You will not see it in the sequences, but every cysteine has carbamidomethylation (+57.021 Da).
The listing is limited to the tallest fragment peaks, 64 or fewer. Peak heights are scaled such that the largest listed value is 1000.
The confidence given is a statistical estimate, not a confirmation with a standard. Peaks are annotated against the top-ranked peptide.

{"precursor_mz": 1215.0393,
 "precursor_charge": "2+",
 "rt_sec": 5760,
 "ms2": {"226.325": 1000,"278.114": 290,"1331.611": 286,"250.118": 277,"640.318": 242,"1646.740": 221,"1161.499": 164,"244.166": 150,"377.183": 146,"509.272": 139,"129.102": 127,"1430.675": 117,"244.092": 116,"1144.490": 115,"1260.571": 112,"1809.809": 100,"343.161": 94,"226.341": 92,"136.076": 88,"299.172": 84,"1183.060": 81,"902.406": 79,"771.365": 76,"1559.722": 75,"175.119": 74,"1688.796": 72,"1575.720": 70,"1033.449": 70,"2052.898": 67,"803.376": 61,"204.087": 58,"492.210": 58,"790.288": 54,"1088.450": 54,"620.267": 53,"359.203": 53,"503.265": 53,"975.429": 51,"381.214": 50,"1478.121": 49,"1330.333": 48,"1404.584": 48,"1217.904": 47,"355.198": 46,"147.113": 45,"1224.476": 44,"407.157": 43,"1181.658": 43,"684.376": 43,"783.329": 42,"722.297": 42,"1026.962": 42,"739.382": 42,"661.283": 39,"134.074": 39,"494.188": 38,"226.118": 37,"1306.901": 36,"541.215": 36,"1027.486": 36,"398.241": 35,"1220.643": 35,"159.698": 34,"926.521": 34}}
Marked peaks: b2 (278.11), y11 (1331.61), a2 (250.12), y5 (640.32), y14 (1646.74), y9 (1161.50), y2 (244.17), b3 (377.18), y1-H2O (129.10), y12 (1430.68), internal DQ (244.09), y9-NH3 (1144.49), y10 (1260.57), y15 (1809.81), internal VDQ (343.16), immonium Y (136.08), internal AVQ (299.17), y7 (902.41), y6 (771.37), y13 (1559.72), y8 (1033.45), y17 (2052.90), b4 (492.21), b5 (620.27), y4 (503.27), y3-NH3 (355.20), y1 (147.11), internal DQY (407.16), b6 (783.33), y17(2+) (1026.96), internal DQYS (494.19), internal QP (226.12), internal VAVQ (398.24)
ID: NYVDQYSEVAVQMMMHMQPK
Confidence: firm
Chemical formula: C104H161N27O32S4
Error: -1.8 ppm
Backbone bonds with an ion: 17 of 19
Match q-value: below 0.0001
Neutral mass: 2428.064 Da
Residues the ladder does not order: N1-Y2, M17-Q18

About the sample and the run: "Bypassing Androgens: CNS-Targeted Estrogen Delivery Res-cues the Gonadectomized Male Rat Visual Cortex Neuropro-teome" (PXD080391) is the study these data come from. Biological source: Rattus norvegicus. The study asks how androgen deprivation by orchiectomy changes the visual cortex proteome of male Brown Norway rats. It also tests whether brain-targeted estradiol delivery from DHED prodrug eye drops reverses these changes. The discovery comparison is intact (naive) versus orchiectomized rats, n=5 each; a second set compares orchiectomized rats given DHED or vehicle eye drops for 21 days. Sample details: strain: Brown Norway; material: visual cortex; treatment: orchiectomy. The digest was prepared with trypsin. Data acquired on Orbitrap Exploris 480.